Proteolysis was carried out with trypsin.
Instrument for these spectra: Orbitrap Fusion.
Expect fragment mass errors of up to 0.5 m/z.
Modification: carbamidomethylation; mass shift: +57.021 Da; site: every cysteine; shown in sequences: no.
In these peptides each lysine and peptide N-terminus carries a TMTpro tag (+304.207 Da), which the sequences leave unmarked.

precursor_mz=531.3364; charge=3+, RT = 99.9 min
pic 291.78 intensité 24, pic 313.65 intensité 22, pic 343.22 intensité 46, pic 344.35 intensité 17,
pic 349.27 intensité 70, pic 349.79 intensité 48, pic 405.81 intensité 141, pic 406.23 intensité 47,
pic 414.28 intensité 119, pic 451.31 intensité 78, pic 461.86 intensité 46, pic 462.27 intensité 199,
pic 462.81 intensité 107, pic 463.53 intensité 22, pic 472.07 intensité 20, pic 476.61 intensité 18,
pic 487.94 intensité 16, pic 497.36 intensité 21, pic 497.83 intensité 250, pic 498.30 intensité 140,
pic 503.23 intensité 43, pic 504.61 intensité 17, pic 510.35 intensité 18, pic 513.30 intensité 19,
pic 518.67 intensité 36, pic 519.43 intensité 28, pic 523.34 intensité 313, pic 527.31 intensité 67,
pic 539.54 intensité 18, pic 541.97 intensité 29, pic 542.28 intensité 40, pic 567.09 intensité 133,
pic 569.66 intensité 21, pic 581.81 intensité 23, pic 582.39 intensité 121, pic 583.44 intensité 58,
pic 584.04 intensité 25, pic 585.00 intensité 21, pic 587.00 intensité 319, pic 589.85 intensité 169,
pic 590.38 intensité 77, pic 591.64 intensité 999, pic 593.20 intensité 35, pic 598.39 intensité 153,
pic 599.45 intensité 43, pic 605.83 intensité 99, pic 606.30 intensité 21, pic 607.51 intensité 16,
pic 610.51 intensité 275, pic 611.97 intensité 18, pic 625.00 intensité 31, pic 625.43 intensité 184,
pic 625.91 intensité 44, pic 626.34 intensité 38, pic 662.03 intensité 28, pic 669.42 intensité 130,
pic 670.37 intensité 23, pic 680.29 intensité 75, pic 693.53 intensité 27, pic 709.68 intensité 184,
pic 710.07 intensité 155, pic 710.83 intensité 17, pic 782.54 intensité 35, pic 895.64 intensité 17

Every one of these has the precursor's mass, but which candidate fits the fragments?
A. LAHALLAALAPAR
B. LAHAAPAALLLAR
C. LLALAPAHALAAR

A

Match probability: 99%
Annotation: {"343.22": "y3", "414.28": "y4", "527.31": "y5", "669.42": "y7", "782.54": "y8", "895.64": "y9", "405.81": "b5 2+", "462.27": "b6 2+", "497.83": "b7 2+", "589.85": "b9 2+", "625.43": "b10 2+", "709.68": "b12 2+", "598.39": "y6 or a3", "670.37": "y7 13C"}